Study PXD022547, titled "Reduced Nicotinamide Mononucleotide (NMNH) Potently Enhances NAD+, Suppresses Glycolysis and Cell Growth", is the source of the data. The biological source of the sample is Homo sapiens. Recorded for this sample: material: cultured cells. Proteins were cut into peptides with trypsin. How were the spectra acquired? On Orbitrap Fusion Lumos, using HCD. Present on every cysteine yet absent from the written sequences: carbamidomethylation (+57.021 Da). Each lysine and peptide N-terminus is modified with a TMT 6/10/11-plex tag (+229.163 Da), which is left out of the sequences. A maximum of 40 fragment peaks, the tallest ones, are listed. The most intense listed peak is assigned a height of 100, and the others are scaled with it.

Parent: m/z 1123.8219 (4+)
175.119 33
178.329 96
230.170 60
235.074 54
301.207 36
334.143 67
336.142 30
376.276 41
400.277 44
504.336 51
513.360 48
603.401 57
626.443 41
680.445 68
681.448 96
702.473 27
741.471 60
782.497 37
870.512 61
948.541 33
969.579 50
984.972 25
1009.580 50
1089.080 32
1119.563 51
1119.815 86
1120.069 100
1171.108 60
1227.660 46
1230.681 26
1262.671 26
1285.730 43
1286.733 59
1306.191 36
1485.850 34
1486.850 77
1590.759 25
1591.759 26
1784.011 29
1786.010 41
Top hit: AVLIDEVCTMNDGPHSALYTMMKDQYANYVVQK, probability 99%
Molecular formula: C189[13C]12H318N45[15N]3O59S4 | Calculated monoisotopic mass: 4491.2555 Da | Mass error: +0.7 ppm | Explained intensity: 50% | Protein match: Pumilio homolog 1 (PUM1, Q14671) | Residues: 1095-1127
Labelled peaks: 230.170 tag ion, 301.207 b1, 376.276 y1, 400.277 b2, 504.336 y2, 513.360 b3, 603.401 y3, 626.443 b4, 702.473 y4, 741.471 b5, 870.512 b6, 969.579 b7, 984.972 b16 2+, 1089.080 y14 2+, 1119.563 prec-NH3 4+, 1119.815 prec-NH3 4+ isotope, 1120.069 prec-NH3 4+ 2nd isotope, 1262.671 y17 2+, 1306.191 y18 2+, 1590.759 b12, 1591.759 b12 isotope